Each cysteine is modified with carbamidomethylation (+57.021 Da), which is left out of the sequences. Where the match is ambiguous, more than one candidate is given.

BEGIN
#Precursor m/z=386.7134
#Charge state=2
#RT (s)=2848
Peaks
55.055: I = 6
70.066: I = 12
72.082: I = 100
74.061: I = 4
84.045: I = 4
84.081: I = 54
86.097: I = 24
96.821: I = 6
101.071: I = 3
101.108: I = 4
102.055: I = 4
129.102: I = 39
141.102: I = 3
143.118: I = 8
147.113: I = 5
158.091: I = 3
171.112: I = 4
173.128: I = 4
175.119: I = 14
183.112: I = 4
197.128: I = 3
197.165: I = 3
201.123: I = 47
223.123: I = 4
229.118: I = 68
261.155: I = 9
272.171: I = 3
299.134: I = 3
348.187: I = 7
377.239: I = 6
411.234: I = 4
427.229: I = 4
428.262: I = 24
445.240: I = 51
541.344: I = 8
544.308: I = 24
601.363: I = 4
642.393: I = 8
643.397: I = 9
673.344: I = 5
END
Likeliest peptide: VEVPSNK
Reliability: confident
Alternatives: none
Modified residues: none; Formula: C33H57N9O12; Precursor mass error: -0.5 ppm; Measured neutral mass: 771.412 Da; Stretches of unproven order: none
Labelled peaks:
70.066	immonium P
72.082	immonium V
84.045	immonium E-H2O
84.081	immonium K-NH3
101.108	immonium K
102.055	immonium E
129.102	y1-H2O
147.113	y1
197.128	VP internal
201.123	a2
223.123	y4^2
229.118	b2
261.155	y2
299.134	PSN internal
348.187	y3
427.229	y4-H2O
445.240	y4
544.308	y5
673.344	y6

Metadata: Conditions of this sample: organism: Synechococcus; treatment: uninfected. The peptides result from digestion with trypsin. Setup: Q Exactive, HCD.